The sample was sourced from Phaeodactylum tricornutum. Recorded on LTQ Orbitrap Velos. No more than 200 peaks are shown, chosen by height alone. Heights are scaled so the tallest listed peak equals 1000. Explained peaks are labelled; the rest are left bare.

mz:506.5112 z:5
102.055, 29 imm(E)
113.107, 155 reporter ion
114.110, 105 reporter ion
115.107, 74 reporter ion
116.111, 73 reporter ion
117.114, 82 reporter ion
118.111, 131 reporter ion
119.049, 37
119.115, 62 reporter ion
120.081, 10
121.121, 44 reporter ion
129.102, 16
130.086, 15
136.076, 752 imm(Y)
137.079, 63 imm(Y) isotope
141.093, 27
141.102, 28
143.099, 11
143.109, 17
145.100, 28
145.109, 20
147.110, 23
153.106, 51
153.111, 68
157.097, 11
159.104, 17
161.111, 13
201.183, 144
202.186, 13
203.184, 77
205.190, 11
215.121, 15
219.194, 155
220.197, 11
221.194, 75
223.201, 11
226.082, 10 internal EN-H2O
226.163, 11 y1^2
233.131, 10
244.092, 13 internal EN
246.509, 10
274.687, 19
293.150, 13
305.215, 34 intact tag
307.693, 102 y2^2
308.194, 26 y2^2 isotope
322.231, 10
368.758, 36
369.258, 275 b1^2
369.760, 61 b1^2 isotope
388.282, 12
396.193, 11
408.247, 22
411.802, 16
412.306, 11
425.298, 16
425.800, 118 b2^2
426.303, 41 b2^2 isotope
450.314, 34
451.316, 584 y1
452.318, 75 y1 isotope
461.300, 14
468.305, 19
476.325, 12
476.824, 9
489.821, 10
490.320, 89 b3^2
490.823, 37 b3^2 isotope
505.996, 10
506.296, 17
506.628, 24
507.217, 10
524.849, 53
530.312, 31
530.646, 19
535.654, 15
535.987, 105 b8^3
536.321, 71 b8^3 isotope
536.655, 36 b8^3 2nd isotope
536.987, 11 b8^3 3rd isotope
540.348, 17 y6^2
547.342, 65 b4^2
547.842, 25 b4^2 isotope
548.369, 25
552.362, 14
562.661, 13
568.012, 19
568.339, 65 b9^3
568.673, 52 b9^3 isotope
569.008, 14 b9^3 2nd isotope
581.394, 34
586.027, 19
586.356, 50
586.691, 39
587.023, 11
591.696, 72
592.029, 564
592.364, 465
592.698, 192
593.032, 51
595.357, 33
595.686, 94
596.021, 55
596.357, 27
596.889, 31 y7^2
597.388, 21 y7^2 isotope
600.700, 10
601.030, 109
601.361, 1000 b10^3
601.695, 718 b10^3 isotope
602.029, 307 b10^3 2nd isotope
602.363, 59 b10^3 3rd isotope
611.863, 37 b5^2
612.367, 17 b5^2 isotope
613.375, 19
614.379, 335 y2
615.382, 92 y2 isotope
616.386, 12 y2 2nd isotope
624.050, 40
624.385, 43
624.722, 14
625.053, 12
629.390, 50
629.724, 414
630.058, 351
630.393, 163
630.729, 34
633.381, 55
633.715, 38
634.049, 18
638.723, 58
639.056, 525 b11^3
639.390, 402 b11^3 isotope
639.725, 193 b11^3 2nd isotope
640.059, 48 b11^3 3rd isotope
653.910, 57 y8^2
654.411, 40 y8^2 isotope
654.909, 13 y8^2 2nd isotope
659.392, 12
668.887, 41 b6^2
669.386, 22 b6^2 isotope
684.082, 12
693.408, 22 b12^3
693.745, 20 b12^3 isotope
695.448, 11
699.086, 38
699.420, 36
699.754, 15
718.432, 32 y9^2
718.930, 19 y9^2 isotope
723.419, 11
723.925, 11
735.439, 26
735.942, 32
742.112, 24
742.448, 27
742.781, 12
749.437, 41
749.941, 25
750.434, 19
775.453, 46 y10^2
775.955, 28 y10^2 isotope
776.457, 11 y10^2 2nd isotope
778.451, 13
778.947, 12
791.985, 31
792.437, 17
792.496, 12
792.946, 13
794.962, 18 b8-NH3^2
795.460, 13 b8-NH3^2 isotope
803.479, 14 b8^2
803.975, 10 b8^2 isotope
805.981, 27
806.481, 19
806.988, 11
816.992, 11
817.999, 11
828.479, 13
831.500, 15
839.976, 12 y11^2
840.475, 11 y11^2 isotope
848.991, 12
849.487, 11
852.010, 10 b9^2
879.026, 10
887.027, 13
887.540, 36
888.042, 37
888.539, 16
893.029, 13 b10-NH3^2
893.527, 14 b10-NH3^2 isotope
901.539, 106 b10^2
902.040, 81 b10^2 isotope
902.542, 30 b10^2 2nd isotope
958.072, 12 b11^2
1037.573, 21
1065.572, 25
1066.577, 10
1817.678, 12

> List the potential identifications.
(itraq8)-K(itraq8)IENENIRPVIYK(itraq8) [0.99]

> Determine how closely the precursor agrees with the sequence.
The calculated m/z is 506.5124, so the error is -2.3 ppm.

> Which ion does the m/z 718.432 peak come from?
The identity of the m/z 718.432 peak is y9^2: the last 9 residues (ENIRPVIYK), charge 2+.

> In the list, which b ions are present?
b1, b2, b3, b4, b5, b6, b8, b9, b10, b11 and b12.